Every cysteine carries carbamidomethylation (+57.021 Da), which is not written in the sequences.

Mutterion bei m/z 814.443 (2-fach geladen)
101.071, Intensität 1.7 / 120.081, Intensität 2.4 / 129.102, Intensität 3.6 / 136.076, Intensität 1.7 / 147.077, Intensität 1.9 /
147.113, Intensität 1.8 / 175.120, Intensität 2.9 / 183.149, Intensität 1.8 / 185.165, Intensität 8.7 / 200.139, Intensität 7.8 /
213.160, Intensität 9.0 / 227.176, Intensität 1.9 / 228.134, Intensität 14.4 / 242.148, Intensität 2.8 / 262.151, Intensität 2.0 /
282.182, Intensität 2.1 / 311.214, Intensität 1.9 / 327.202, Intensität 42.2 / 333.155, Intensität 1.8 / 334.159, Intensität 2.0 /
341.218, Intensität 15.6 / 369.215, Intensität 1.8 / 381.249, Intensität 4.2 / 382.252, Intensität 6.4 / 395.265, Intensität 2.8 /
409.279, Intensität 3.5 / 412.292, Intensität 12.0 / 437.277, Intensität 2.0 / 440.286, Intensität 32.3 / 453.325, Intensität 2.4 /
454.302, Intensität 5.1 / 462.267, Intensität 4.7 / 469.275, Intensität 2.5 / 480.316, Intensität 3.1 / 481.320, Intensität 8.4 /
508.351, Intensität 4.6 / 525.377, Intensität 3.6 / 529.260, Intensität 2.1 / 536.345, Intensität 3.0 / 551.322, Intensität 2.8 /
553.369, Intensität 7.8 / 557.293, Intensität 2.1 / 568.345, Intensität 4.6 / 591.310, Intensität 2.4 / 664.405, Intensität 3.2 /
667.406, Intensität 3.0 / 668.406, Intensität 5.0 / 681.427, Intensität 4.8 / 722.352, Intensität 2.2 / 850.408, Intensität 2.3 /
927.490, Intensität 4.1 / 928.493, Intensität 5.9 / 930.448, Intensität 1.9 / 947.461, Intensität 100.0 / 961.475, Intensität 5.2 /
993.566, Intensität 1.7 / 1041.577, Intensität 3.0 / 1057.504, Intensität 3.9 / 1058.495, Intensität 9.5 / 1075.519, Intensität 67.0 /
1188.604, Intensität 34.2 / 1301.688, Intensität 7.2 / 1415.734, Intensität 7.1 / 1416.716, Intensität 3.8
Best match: VLNLIQPQMESLSR (0.99)
Mods: none; Matched intensity: 80%; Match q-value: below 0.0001; Observed mass: 1626.871 Da
Peak assignments: 101.071: Imm-Q, 175.120: y1, 185.165: a2, 200.139: internal LN-CO, 213.160: b2, 227.176: internal LI, 228.134: internal LN, 242.148: internal IQ, 262.151: y2, 327.202: b3, 341.218: internal LNL, 412.292: a4, 440.286: b4, 454.302: internal LNLI, 462.267: y4, 469.275: internal NLIQ, 525.377: a5, 529.260: y9-H2O++, 536.345: b5-NH3, 553.369: b5, 591.310: y5, 664.405: b6-NH3, 681.427: b6, 722.352: y6, 850.408: y7, 947.461: y8, 1057.504: y9-H2O, 1058.495: y9-NH3, 1075.519: y9, 1188.604: y10, 1301.688: y11, 1415.734: y12

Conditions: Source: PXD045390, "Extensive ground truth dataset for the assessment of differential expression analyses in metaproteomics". Protease used: trypsin. Mass spectrometer: Orbitrap Exploris 480. Fragmentation method: HCD.